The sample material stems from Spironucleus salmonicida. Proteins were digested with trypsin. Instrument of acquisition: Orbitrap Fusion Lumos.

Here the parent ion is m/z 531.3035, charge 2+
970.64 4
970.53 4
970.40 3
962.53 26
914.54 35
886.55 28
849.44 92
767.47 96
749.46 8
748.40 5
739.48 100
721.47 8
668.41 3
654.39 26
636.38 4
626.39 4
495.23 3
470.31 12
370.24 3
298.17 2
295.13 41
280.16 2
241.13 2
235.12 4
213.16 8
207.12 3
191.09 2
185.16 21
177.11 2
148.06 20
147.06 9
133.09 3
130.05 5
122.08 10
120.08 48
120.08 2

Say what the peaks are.
120.08 is immonium F, 130.05 is y1-H2O, 148.06 is y1, 185.16 is a2, 213.16 is b2, 280.16 is PSI-H2O internal, 295.13 is y2, 298.17 is PSI internal, 470.31 is b4, 626.39 is a6, 636.38 is b6-H2O, 654.39 is b6, 739.48 is a7, 748.40 is y6, 749.46 is b7-H2O, 767.47 is b7, 849.44 is y7, 886.55 is a8, 914.54 is b8, 962.53 is y8

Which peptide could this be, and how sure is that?
VLTRPSIFE
Confidence: 0.99
Lower-ranked matches: -

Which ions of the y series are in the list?
y1, y2, y6, y7 and y8.